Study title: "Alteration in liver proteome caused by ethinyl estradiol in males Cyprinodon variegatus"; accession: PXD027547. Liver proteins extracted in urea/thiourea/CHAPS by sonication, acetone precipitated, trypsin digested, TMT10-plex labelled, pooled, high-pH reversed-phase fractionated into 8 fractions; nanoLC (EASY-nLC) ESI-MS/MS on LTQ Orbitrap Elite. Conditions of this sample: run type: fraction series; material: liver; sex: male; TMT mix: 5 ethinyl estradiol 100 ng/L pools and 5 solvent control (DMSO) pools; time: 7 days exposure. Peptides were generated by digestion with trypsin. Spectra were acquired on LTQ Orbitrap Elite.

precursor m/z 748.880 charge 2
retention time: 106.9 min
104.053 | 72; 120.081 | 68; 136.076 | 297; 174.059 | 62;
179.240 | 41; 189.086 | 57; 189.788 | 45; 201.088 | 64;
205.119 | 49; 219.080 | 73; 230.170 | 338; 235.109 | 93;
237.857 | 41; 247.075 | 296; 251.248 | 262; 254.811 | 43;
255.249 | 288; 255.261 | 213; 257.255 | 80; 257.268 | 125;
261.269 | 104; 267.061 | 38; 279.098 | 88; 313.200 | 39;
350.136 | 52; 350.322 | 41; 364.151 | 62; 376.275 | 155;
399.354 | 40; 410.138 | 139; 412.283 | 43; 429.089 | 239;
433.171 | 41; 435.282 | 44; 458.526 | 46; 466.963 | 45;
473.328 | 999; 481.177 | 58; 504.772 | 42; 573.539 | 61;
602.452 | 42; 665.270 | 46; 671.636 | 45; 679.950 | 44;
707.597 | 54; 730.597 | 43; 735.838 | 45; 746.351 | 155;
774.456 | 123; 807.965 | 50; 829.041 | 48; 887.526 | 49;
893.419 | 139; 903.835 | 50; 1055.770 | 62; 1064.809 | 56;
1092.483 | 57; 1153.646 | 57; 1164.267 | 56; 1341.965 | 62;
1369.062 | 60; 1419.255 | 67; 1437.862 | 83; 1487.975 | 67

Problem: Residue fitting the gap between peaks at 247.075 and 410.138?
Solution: The spacing of 163.063 matches tyrosine (Y), whose residue mass is 163.063.

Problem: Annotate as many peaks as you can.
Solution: 376.275 is y1 +K(tmt) | 473.328 is y2 +P | 774.456 is y5 +SVD | 247.075 is b2 +MD | 410.138 is b3 +Y | 481.177 is b4 +A | 219.080 is a2 | 350.136 is int DYA | 364.151 is int YAE | 104.053 is imm. M | 136.076 is imm. Y | 230.170 is cleaved tag

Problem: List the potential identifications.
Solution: MDYAEISVDPK(tmt)
ID confidence: almost certain, 99%

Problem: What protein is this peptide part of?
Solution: Vigilin (A0A3Q2GMX5), residues 436 to 446.

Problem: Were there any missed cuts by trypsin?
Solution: Zero.

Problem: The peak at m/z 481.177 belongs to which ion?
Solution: The ion at m/z 481.177 is b4, corresponding to the first 4 residues (MDYA), charge 1+.

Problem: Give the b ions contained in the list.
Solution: b2, b3 and b4.